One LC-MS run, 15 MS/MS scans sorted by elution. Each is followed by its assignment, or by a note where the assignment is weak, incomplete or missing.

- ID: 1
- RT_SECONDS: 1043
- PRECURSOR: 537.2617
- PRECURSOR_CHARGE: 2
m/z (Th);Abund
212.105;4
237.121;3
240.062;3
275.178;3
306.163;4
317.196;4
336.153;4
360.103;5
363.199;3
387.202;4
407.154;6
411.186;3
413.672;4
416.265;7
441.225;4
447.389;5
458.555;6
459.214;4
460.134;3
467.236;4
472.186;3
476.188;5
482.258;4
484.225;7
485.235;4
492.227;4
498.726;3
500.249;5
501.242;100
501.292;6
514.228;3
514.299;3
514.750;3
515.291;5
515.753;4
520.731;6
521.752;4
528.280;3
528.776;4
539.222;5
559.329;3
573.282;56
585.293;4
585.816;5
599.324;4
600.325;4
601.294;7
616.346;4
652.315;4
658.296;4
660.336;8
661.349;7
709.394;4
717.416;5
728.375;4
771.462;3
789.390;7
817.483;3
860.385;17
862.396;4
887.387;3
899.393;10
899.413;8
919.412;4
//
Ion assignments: no assignments
Top candidate: none found

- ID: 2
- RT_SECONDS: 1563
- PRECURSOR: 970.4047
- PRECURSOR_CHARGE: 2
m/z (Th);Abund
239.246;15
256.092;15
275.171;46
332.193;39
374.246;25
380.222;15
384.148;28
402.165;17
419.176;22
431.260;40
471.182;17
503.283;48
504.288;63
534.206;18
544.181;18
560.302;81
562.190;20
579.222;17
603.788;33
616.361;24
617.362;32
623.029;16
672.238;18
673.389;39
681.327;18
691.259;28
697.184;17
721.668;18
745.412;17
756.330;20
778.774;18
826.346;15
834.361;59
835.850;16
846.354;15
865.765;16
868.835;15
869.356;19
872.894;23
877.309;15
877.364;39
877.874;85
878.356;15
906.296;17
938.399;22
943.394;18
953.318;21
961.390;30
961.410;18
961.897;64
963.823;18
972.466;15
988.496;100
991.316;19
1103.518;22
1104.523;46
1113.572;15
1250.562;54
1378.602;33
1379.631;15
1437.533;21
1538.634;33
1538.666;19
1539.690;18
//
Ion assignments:
ion	m/z
y2	275.171
y3	374.246
y4	503.283
y5	616.361
y6	745.412
y8	988.496
y9	1103.518
y10	1250.562
y11	1378.602
y12	1538.634
y14 2+	877.364
b4	402.165
b5	562.190
b12	1437.533
b3-H2O	256.092
b4-H2O	384.148
b5-H2O	544.181
b6-H2O	672.238
b9-H2O	991.316
prec-CH4SO 2+	938.399
prec-H2O 2+	961.390
prec-NH3 2+	961.897
Top candidate: DASQC(+57.02)QM(+15.99)DGE(+57.02)EIEVQK (possible, 55%) / DASQC(+57.02)QM(+15.99)DGEEIE(+57.02)VQK (unlikely, 10%)

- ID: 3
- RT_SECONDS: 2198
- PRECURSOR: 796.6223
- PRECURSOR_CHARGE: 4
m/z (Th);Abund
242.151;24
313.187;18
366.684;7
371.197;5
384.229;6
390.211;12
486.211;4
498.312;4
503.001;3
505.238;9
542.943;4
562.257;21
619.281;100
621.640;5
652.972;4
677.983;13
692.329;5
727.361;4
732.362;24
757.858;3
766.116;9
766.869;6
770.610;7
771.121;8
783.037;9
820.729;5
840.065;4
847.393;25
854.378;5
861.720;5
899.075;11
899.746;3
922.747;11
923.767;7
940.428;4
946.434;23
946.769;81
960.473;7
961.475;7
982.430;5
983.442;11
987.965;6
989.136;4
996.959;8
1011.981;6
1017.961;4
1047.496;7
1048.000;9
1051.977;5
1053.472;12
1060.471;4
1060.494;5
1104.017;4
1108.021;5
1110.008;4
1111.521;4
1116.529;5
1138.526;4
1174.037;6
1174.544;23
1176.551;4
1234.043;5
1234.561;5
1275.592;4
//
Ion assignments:
ion	m/z
y4	390.211
y5	505.238
y6	562.257
y7	619.281
y8	732.362
y8 2+	366.684
y9	847.393
y10	960.473
y11	1047.496
y14	1275.592
y20 3+	652.972
b2	242.151
b3	313.187
b4	384.229
b7	727.361
b13 2+	692.329
b19 2+	983.442
b18-NH3 2+	946.434
b21-NH3 2+	1060.471
y10 13C	961.475
Top candidate: LQAALDDE(+57.02)EAGGRPAMEPGNGSLDLGGDSAGR (unlikely, 25%) / LQAALDDEE(+57.02)AGGRPAMEPGNGSLDLGGDSAGR (unlikely, 25%) / LQAALDDEEAGGRPAM(+57.02)EPGNGSLDLGGDSAGR (unlikely, 10%) / LQAALDDEEAGGRPAME(+57.02)PGNGSLDLGGDSAGR (unlikely, 5%)

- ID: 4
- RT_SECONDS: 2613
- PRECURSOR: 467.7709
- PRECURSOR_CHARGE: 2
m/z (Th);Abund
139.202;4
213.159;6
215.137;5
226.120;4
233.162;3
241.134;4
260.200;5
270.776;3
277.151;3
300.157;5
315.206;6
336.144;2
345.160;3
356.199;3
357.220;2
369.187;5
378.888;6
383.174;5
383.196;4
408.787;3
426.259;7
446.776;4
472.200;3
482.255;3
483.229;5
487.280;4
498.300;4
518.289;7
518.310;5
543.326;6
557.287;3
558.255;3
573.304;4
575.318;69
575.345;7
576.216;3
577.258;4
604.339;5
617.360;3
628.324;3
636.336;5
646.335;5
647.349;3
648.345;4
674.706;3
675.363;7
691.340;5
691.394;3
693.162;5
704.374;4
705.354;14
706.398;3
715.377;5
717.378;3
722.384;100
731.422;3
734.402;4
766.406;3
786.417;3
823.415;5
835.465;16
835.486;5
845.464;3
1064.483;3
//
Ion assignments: no assignments
Top candidate: unassigned

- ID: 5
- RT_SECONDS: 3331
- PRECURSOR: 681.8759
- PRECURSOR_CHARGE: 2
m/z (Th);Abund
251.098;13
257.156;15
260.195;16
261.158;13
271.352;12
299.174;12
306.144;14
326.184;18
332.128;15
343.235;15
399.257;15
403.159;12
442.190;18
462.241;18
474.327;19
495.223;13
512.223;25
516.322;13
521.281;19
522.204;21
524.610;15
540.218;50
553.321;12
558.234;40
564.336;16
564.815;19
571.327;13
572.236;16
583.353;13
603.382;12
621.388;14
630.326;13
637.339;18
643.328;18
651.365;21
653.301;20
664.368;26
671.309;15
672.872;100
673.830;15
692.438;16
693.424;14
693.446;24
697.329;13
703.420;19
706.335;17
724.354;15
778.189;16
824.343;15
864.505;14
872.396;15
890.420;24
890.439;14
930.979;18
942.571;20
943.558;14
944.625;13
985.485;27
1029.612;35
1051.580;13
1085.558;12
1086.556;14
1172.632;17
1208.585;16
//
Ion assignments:
ion	m/z
y2	260.195
y4	474.327
y5	621.388
y6	692.438
y8	942.571
y9	1029.612
b4	558.234
b5	671.309
y3-H2O	343.235
y5-H2O	603.382
b3-H2O	403.159
b4-H2O	540.218
b5-H2O	653.301
b6-H2O	724.354
b9-H2O	1085.558
a2	306.144
prec-H2O 2+	672.872
b9-H2O 13C	1086.556
Top candidate: (+57.02)-EFSHIAFLTIK (likely, 75%)

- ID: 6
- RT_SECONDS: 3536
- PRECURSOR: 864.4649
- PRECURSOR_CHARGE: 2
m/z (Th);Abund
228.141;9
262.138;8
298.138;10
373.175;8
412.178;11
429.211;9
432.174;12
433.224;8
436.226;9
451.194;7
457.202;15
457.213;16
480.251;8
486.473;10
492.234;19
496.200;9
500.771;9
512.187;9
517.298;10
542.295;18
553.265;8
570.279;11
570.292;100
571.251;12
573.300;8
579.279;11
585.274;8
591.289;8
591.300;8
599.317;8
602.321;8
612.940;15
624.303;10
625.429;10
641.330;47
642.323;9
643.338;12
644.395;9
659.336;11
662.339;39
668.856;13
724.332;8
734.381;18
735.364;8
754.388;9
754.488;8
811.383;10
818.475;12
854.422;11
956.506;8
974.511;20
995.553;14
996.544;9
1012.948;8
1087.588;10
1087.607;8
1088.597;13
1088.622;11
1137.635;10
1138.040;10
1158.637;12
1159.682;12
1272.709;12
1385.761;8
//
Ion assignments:
ion	m/z
y2	262.138
y4	492.234
y5	591.300
y6	662.339
y9	974.511
y10	1087.607
y11	1158.637
y13	1385.761
b4	457.202
b5	570.292
b6	641.330
b9	995.553
b11	1137.635
y3-H2O	373.175
y9-H2O	956.506
b5-NH3	553.265
b6-NH3	624.303
a4	429.211
a5	542.295
Top candidate: (+57.02)-VADNLAIQLAAVTEDK (likely, 70%)

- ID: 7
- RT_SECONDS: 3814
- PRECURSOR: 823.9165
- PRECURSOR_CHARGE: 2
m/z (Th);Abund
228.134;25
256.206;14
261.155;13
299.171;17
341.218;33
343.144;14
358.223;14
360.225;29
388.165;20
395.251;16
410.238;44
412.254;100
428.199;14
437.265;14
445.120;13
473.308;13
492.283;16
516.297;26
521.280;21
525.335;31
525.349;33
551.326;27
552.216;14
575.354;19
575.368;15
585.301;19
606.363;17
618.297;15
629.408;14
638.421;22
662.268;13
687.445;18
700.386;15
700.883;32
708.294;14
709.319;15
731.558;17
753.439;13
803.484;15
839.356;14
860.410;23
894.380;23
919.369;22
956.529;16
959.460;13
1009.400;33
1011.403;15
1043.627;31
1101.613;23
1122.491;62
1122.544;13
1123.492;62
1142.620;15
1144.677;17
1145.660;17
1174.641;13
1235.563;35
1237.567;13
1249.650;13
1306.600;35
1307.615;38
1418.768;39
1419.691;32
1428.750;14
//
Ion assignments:
ion	m/z
y8	894.380
y9	1009.400
y10	1122.491
y11	1235.563
y11 2+	618.297
y12	1306.600
y13	1419.691
b2	228.134
b3	341.218
b4	412.254
b5	525.335
b6	638.421
b7	753.439
y10 13C	1123.492
y12 13C	1307.615
Top candidate: (+57.02)-GIIAILDDAC(+57.02)MNVGK (possible, 40%)

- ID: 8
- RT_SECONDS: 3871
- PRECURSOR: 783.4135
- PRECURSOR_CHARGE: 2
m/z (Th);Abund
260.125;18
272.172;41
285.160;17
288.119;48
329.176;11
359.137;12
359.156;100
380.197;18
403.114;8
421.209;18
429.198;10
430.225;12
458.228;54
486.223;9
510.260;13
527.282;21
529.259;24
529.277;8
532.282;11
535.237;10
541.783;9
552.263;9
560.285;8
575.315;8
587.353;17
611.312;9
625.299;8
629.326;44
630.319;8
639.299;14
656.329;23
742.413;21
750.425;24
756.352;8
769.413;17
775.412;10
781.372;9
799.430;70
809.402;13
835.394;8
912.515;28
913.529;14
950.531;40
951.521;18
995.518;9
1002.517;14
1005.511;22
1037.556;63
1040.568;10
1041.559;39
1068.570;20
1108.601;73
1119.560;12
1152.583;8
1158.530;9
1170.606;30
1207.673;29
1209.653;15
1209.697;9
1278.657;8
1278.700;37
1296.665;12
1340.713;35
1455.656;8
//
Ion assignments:
ion	m/z
y5	587.353
y6	750.425
y8	950.531
y9	1037.556
y10	1108.601
y11	1207.673
y12	1278.700
b2	288.119
b3	359.156
b4	458.228
b5	529.259
a2	260.125
Top candidate: (+57.02)-TEAVASSLYDILAR (likely, 70%)

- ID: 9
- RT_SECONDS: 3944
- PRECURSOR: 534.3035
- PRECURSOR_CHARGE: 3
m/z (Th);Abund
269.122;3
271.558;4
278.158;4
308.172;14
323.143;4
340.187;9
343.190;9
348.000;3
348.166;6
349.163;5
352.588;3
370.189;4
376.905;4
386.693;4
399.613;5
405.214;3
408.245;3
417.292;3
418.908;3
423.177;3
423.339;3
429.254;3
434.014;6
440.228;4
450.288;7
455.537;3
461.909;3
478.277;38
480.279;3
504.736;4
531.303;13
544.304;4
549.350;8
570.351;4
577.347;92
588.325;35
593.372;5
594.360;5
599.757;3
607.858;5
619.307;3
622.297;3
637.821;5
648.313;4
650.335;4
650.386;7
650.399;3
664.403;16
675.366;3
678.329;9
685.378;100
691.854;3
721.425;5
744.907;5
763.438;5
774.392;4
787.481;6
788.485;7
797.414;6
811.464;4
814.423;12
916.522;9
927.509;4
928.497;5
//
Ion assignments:
ion	m/z
y4	531.303
y5	588.325
y6	685.378
y6 2+	343.190
y7	814.423
y8	927.509
b2	308.172
b4	478.277
b5	577.347
b7	787.481
b8	916.522
a5	549.350
int(PLE)	340.187
Top candidate: (+57.02)-HLGLVPLEPGGWLR (possible, 50%) / H(+57.02)LGLVPLEPGGWLR (unlikely, 20%)

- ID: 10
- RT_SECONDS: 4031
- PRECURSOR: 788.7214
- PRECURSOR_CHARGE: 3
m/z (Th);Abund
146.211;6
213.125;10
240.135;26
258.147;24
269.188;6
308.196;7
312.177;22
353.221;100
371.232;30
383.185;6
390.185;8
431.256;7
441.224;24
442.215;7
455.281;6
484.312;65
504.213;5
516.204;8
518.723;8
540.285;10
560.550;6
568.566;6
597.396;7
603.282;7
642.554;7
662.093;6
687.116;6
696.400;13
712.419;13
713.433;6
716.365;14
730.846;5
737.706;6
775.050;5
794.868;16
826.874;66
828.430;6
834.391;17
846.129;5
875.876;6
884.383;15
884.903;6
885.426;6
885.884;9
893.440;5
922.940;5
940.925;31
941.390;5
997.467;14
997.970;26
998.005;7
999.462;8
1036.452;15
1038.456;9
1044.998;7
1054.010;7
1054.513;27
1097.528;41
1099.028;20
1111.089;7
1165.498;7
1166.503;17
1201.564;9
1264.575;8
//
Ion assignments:
ion	m/z
y2	312.177
y3	441.224
y4	540.285
y6	834.391
y8	1036.452
y8 2+	518.723
y9	1165.498
y10	1264.575
y14 2+	826.874
y15 2+	884.383
y16 2+	940.925
y17 2+	997.467
y18 2+	1054.010
y19 2+	1097.528
b2	258.147
b3	371.232
b4	484.312
b5	597.396
b6	712.419
y7-CH4SO	885.426
y14-CH4SO 2+	794.868
y15-NH3 2+	875.876
y18-H2O 2+	1044.998
b2-H2O	240.135
b3-H2O	353.221
y17 2+ 13C	997.970
Top candidate: (+57.02)-ISLLLDPGSFVESDM(+15.99)FVEHR (probable, 90%)

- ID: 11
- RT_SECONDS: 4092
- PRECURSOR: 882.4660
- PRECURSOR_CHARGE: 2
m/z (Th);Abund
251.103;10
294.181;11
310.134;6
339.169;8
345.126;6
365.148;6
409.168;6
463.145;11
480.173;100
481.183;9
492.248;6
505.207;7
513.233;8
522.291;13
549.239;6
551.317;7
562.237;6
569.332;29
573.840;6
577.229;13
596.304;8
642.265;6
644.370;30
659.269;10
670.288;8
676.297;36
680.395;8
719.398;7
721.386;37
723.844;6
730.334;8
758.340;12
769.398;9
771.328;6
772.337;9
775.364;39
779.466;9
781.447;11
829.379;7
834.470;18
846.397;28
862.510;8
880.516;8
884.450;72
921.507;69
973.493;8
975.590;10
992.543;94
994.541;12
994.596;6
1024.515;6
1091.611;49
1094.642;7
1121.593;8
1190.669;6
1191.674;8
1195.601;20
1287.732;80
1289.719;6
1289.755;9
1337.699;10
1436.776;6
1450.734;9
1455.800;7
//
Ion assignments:
ion	m/z
y3	310.134
y6	670.288
y7	771.328
y11	1195.601
y14	1450.734
b6	569.332
b8	779.466
b9	880.516
b11	1094.642
y5-H2O	492.248
b6-H2O	551.317
b9-H2O	862.510
b10-H2O	975.590
b13-H2O	1337.699
b14-H2O	1436.776
Top candidate: LVTPTGPLTLTC(+57.02)TVSGF (possible, 55%) / LVTPTPGLTLTC(+57.02)TVSGF (unlikely, 20%)

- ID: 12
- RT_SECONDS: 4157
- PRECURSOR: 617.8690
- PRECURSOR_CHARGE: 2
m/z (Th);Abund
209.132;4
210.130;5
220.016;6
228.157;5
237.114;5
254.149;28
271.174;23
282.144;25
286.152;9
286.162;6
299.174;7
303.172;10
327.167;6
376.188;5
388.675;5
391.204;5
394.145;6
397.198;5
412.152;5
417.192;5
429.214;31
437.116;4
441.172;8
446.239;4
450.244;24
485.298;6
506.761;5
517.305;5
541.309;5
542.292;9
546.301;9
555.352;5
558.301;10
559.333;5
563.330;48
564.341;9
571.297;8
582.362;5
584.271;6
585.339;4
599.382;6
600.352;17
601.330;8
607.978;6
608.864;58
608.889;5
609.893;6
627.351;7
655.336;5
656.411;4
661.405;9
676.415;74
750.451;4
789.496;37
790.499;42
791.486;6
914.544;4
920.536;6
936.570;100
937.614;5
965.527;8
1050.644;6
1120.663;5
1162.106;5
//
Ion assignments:
ion	m/z
y2	303.172
y3	450.244
y4	563.330
y5	676.415
y6	789.496
y7	936.570
b2	299.174
b3	446.239
b4	559.333
y2-NH3	286.152
y4-NH3	546.301
b2-NH3	282.144
b3-NH3	429.214
b4-H2O	541.309
b4-NH3	542.292
b7-H2O	914.544
a2	271.174
prec-H2O 2+	608.864
Top candidate: (+57.02)-QIFILLFQR (possible, 40%)

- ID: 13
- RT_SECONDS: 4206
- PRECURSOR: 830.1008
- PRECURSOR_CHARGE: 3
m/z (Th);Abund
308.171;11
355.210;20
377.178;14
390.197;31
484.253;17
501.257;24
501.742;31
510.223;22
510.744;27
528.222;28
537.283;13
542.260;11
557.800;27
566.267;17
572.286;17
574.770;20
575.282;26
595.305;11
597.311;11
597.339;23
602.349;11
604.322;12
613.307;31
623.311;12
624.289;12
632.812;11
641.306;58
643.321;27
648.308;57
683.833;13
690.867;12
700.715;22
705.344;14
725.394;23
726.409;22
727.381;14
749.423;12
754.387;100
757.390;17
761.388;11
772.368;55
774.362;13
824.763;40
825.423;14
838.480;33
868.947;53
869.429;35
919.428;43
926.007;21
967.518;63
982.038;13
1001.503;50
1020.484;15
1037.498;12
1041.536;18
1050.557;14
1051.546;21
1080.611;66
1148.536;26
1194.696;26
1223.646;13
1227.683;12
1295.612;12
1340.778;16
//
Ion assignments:
ion	m/z
y3	355.210
y4	484.253
y5	597.339
y6	725.394
y7	838.480
y8	967.518
y9	1080.611
y11	1340.778
b2	308.171
b4	572.286
b5	643.321
b6	772.368
b7	919.428
b8	1020.484
b8 2+	510.744
b9	1148.536
b9 2+	574.770
b10	1295.612
b10 2+	648.308
b12 2+	761.388
y12-NH3 2+	726.409
b8-H2O 2+	501.742
b9-NH3 2+	566.267
Top candidate: H(+57.02)LTYAEFTQFLLEIQLEHAK (possible, 55%) / (+57.02)-HLTYAEFTQFLLEIQLEHAK (unlikely, 10%)

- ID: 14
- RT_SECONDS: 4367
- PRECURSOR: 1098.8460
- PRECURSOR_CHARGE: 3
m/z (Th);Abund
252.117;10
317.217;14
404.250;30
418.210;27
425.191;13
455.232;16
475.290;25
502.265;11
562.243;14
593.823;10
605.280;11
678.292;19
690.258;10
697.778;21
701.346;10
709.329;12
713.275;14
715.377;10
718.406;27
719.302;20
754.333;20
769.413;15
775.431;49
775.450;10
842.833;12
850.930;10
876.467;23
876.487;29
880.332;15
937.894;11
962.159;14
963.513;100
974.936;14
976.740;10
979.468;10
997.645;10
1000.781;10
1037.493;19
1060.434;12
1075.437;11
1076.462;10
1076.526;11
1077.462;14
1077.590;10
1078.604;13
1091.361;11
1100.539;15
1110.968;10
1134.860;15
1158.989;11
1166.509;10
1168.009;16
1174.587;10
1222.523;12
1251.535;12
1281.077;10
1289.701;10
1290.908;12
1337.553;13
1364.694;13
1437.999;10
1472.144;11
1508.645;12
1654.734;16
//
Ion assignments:
ion	m/z
y3	317.217
y4	404.250
y5	475.290
y8	718.406
y9	775.431
y10	876.487
y11	963.513
y14	1364.694
b3	418.210
b6	719.302
b9	1075.437
b10	1222.523
b11	1337.553
b14	1654.734
y13-H2O 2+	593.823
Top candidate: (+57.02)-FNVGEDC(+57.02)PVFDGLFEFC(+57.02)QLSTGGSVASAVK (unlikely, 30%)

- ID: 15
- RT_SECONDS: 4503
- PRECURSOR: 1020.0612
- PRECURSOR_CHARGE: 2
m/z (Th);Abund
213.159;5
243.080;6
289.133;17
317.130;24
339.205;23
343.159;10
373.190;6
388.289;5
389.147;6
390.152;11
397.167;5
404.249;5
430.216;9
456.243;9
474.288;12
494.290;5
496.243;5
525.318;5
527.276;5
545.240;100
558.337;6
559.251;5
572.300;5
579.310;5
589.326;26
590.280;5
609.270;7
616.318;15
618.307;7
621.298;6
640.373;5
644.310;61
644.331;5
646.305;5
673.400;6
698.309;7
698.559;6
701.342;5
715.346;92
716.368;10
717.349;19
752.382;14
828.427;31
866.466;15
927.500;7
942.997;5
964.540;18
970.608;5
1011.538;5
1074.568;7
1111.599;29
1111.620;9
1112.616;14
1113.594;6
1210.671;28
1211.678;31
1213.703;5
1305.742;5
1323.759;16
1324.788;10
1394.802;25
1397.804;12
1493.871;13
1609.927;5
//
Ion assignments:
ion	m/z
y4	525.318
b3	343.159
b4	456.243
b5	527.276
b6	640.373
prec-NH3 2+	1011.538
Top candidate: (+57.02)-DAVIALGIFLIESDLQHK (unlikely, 25%) / D(+57.02)AVIALGIFLIESDLQHK (unlikely, 5%)

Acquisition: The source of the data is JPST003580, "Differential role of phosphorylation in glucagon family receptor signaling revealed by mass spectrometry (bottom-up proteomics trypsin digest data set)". Material from Homo sapiens was analysed. Conditions of this sample: strain: FreeStyle 293-F; material: cells; treatment: vehicle (DMSO); time: 10 min. For digestion, trypsin was used.